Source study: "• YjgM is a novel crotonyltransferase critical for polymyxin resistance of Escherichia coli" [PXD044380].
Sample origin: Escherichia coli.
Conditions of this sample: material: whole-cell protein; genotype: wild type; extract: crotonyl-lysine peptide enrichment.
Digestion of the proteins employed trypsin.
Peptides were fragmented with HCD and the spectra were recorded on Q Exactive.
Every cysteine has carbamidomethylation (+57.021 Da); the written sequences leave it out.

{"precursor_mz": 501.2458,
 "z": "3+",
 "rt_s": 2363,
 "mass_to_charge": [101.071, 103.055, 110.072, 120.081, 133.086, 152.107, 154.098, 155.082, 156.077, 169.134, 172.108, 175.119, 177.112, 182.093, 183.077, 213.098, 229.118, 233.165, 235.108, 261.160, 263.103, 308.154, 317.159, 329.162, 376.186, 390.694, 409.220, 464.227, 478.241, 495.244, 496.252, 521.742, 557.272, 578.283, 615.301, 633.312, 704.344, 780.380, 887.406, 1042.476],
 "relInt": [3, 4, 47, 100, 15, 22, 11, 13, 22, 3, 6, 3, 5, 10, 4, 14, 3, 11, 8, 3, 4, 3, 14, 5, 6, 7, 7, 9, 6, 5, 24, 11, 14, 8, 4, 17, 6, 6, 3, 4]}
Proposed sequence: QAFLDFFHSK(+68.03)GH
Est. probability: 90%
Monoisotopic mass: 1500.7150 Da | Intensity explained: 83% | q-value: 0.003 | From protein: Alanine--tRNA ligase (alaS, Q8X3W8) | Location: 10-21 | Observed mass: 1500.716 Da | Peptide ends: one end was not made by the enzyme | Order taken from the database: Q1-F3
Peak assignments:
mz,ion
156.08,y1
213.10,y2
409.22,y3
496.25,y4
633.31,y5
317.16,y5^2+
780.38,y6
390.69,y6^2+
464.23,y7^2+
1042.48,y8
521.74,y8^2+
578.28,y9^2+
478.24,y4-18
615.30,y5-18
308.15,y5-18^2+
182.09,b2-18
183.08,b2-17
329.16,b3-18
557.27,b5-18
704.34,b6-18
101.07,a1
172.11,a2
495.24,p-18^3+
229.12,LD internal
233.17,FL-28 internal
235.11,DF-28 internal
261.16,FL internal
263.10,DF internal
376.19,FLD internal
110.07,imm. H
120.08,imm. F